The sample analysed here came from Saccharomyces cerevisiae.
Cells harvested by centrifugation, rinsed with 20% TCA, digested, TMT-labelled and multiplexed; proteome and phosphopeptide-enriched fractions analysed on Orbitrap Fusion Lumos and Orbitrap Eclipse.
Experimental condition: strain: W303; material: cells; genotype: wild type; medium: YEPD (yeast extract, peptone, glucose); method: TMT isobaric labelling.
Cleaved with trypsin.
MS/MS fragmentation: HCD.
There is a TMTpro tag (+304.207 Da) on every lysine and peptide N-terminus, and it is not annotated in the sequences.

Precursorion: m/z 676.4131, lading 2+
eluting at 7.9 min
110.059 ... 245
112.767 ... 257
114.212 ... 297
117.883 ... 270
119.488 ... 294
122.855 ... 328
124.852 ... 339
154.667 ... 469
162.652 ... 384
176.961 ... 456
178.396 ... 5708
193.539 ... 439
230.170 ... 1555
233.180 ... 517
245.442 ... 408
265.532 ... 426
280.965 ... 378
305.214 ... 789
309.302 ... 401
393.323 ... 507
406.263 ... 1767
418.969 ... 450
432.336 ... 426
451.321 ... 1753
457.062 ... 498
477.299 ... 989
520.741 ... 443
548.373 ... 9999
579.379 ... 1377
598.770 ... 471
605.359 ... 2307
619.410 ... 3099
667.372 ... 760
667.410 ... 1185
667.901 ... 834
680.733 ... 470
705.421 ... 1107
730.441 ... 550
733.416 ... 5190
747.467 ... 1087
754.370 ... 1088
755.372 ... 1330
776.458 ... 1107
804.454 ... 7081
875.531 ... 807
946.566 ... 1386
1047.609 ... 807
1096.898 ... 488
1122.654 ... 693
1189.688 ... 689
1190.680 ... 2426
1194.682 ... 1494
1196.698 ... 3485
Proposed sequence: TAQQAPK
Probability correct: 0.99
Elemental formula: C47[13C]14H104N12[15N]4O17
Explained intensity: 57%
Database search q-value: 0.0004
From protein: Large ribosomal subunit protein eL6B (RPL6B, P05739)
Residues: 2-8
Protein's organism: Saccharomyces cerevisiae
Stretches of unproven order: none
Identified fragments:
m/z 451.321: y(1)
m/z 548.373: y(2)
m/z 619.410: y(3)
m/z 747.467: y(4)
m/z 875.531: y(5)
m/z 946.566: y(6)
m/z 406.263: b(1)
m/z 477.299: b(2)
m/z 605.359: b(3)
m/z 733.416: b(4)
m/z 804.454: b(5)
m/z 730.441: y(4)-NH3
m/z 705.421: a(4)
m/z 776.458: a(5)
m/z 667.410: p-H2O++
m/z 667.901: p-NH3++
m/z 305.214: tag ion